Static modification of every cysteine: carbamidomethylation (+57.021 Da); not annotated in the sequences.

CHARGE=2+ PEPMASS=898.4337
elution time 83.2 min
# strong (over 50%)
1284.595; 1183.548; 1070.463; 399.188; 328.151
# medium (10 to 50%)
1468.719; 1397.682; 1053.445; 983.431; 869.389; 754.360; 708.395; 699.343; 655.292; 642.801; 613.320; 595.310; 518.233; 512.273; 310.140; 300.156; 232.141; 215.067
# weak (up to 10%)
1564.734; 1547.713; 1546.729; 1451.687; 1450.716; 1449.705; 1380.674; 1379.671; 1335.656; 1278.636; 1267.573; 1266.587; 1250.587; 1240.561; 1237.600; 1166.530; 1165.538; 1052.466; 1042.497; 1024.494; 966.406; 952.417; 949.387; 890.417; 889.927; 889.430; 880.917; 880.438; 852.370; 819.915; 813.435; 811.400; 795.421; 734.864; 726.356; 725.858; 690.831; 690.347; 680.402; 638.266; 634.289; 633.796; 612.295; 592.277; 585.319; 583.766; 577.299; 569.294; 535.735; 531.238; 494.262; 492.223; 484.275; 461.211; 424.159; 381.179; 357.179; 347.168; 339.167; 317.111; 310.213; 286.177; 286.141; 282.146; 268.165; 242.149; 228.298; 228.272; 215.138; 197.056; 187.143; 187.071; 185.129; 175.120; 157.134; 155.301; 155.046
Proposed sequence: [Acetyl]-DGLALTLSNDVHGNDGR
Confidence: fair
Measured neutral mass: 1794.853 Da
Labelled peaks:
| m/z | ion |
|---|---|
| 157.134 | int LA-CO |
| 175.120 | y1 |
| 185.129 | int LA |
| 187.071 | a2 |
| 187.143 | int LT-CO |
| 197.056 | b2-H2O |
| 215.067 | b2 |
| 215.138 | int LT |
| 232.141 | y2 |
| 242.149 | int GLA |
| 268.165 | int ALT-H2O |
| 286.177 | int ALT |
| 300.156 | a3 |
| 310.140 | b3-H2O |
| 317.111 | int SND |
| 328.151 | b3 |
| 347.168 | y3 |
| 381.179 | b4-H2O |
| 399.188 | b4 |
| 424.159 | int HGND |
| 461.211 | y4 |
| 484.275 | a5 |
| 492.223 | y9(2+) |
| 494.262 | b5-H2O |
| 512.273 | b5 |
| 518.233 | y5 |
| 535.735 | y10(2+) |
| 583.766 | y11-NH3(2+) |
| 592.277 | y11(2+) |
| 595.310 | b6-H2O |
| 613.320 | b6 |
| 633.796 | y12-H2O(2+) |
| 634.289 | y12-NH3(2+) |
| 638.266 | y6-NH3 |
| 642.801 | y12(2+) |
| 655.292 | y6 |
| 690.831 | y13-NH3(2+) |
| 699.343 | y13(2+) |
| 708.395 | b7-H2O |
| 725.858 | y14-H2O(2+) |
| 726.356 | y14-NH3(2+) |
| 734.864 | y14(2+) |
| 754.360 | y7 |
| 795.421 | b8-H2O |
| 811.400 | y16-NH3(2+) |
| 813.435 | b8 |
| 819.915 | y16(2+) |
| 869.389 | y8 |
| 889.430 | p-H2O(2+) |
| 889.927 | p-NH3(2+) |
| 966.406 | y9-NH3 |
| 983.431 | y9 |
| 1024.494 | b10-H2O |
| 1053.445 | y10-NH3 |
| 1070.463 | y10 |
| 1165.538 | y11-H2O |
| 1166.530 | y11-NH3 |
| 1183.548 | y11 |
| 1266.587 | y12-H2O |
| 1267.573 | y12-NH3 |
| 1278.636 | b12 |
| 1284.595 | y12 |
| 1335.656 | b13 |
| 1379.671 | y13-H2O |
| 1380.674 | y13-H2O isotope |
| 1397.682 | y13 |
| 1449.705 | b14 |
| 1450.716 | y14-H2O |
| 1451.687 | y14-NH3 |
| 1468.719 | y14 |
| 1546.729 | b15-H2O |
| 1547.713 | b15-NH3 |
| 1564.734 | b15 |

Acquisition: The origin of the sample is Bombyx mori. Sample conditions: material: whole animal; time: pupa, day 3 post-pupation; stage: pupa. Digest: trypsin. Fragment spectra were generated by HCD and measured on Orbitrap Exploris 480.